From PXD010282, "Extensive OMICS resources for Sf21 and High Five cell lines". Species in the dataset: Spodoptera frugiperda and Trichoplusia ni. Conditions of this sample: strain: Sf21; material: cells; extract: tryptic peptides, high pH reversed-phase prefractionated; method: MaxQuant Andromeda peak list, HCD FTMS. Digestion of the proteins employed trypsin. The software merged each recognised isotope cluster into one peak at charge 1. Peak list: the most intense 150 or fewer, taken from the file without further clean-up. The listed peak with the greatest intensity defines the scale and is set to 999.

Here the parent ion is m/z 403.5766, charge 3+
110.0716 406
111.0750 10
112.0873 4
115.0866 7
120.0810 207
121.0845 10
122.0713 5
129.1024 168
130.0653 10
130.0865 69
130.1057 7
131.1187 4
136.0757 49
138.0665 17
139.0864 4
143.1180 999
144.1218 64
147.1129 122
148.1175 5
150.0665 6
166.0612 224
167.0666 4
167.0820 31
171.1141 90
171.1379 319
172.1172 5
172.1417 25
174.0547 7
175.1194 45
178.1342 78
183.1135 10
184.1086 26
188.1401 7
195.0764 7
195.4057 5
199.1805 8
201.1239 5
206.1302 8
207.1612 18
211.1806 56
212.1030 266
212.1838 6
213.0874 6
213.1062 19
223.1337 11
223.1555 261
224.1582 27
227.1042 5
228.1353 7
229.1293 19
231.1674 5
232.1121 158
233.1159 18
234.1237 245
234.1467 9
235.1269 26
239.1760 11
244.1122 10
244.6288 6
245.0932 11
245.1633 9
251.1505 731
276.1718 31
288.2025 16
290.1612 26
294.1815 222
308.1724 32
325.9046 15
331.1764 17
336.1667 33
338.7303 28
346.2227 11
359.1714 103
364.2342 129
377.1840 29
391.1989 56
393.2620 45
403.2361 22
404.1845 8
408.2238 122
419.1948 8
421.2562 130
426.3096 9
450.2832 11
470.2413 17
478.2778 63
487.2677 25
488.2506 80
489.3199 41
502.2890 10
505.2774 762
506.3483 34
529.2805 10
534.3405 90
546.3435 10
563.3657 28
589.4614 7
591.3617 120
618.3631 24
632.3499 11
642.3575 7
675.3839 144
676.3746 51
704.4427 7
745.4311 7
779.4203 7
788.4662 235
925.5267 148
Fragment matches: 147.1129 = y1 | 294.1815 = y2 | 408.2238 = y3 | 505.2774 = y4 | 618.3631 = y5 | 675.3839 = y6 | 788.4662 = y7 | 925.5267 = y8 | 171.1141 = b2 | 421.2562 = b4 | 534.3405 = b5 | 591.3617 = b6 | 704.4427 = b7 | 129.1024 = y1-18 | 130.0865 = y1-17 | 276.1718 = y2-18 | 391.1989 = y3-17 | 487.2677 = y4-18 | 488.2506 = y4-17 | 244.6288 = y4-17(2+) | 143.1180 = a2 | 393.2620 = a4 | 506.3483 = a5 | 563.3657 = a6 | 184.1086 = int PN-28 | 212.1030 = int PN | 223.1555 = int LH-28 | 251.1505 = int LH | 308.1724 = int HIG | 359.1714 = int PNF | 364.2342 = int ILH | 110.0716 = imm. H | 120.0810 = imm. F | 111.0750 = imm. H 13C | 121.0845 = imm. F 13C | 130.1057 = y1-18 13C | 144.1218 = a2 13C | 148.1175 = y1 13C | 172.1172 = b2 13C | 213.1062 = int PN 13C | 224.1582 = int LH-28 13C
Best match: GILHIGLPNFK, very strong, 99%
Monoisotopic mass: 1207.7077 Da
Share of listed intensity explained: 75%
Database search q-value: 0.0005
Observed mass: 1207.708 Da
Residues whose order the peaks leave open: G1-I2